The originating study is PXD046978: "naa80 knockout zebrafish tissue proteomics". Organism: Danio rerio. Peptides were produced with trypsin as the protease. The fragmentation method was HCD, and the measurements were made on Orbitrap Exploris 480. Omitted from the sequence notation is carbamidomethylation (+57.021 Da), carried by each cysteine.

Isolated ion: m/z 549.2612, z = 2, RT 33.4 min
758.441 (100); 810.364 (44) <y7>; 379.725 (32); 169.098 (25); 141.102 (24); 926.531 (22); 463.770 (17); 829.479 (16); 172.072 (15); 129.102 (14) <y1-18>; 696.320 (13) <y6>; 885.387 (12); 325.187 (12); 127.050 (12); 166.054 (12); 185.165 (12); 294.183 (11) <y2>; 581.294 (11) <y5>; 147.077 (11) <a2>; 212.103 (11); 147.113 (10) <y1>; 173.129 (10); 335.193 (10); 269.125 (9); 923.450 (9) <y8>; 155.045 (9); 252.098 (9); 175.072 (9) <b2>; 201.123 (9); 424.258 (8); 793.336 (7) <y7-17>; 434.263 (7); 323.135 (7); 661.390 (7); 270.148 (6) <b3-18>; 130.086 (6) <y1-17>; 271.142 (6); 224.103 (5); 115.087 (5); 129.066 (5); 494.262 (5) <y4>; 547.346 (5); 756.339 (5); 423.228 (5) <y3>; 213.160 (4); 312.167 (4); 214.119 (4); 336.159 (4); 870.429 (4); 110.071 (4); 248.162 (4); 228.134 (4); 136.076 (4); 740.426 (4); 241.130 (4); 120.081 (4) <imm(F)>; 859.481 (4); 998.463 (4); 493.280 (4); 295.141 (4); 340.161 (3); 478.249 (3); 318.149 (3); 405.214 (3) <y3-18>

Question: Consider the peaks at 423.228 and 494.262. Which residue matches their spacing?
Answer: A gap of 71.034 fits alanine (A), residue mass 71.037.

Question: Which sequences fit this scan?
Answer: {"SSINDSAEFK": "confident"}
Apparently also in the isolation window: VLEYDTETK/2 at m/z 549.27, with 213.160 = b2 | 248.162 = y2 | 478.249 = y4 | 756.339 = y6 | 885.387 = y7 | 998.463 = y8